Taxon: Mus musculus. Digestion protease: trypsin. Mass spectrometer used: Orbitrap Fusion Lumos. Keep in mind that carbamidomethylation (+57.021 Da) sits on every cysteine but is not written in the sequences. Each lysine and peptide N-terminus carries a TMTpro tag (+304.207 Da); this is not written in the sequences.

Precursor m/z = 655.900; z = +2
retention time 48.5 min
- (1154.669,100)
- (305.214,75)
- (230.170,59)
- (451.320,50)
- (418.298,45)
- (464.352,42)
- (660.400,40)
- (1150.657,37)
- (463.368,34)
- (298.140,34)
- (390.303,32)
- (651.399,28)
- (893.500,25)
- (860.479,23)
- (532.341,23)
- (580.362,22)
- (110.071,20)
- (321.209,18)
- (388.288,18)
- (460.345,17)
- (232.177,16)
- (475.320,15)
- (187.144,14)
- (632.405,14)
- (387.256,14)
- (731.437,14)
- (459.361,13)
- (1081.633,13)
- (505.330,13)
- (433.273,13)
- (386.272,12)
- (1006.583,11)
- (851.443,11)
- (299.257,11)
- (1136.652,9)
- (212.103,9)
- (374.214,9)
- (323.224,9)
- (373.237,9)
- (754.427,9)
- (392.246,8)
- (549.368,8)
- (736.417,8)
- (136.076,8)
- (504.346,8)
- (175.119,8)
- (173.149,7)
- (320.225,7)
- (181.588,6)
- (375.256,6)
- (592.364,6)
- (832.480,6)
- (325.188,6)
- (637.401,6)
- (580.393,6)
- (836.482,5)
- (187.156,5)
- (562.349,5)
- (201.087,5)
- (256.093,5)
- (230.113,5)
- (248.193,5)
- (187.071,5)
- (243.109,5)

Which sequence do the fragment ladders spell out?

Precursor (2+) at m/z 655.900: neutral mass 1309.785 Da.

Here is the y series, read from the C-terminus and starting from water plus a proton (19.018):
y1 451.320: +432.302 = K(+304.21)
y2 580.362: +129.042 = E
y3 651.399: +71.037 = A
y5 836.482: +185.083 = possibly A + N, or G + Q
y6 893.500: +57.018 = G
Last y ion to whole peptide (MH+): 417.29 = L/I with the terminal +304.21

b series, N-terminal residue first, counted from a proton (1.007):
b1 418.298: +417.291 = L/I with the terminal +304.21
b2 475.320: +57.022 = G
b3 532.341: +57.021 = G
b4 660.400: +128.059 = Q
b5 731.437: +71.037 = A
b6 860.479: +129.042 = E
Subtracting water and the last b ion from MH+: 432.30 = K(+304.21)

The matched peptide reads LGGQAEK and has a calculated mass of 1309.785 Da. Note that the steps do not separate L from I.

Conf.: 99%
Peaks accounted for: 243.109 is internal-GGQ, 305.214 is whole tag, 390.303 is a1, 418.298 is b1, 451.320 is y1, 475.320 is b2, 504.346 is a3, 532.341 is b3, 562.349 is y2-H2O, 580.362 is y2, 632.405 is a4, 651.399 is y3, 660.400 is b4, 731.437 is b5, 832.480 is a6, 836.482 is y5, 860.479 is b6, 893.500 is y6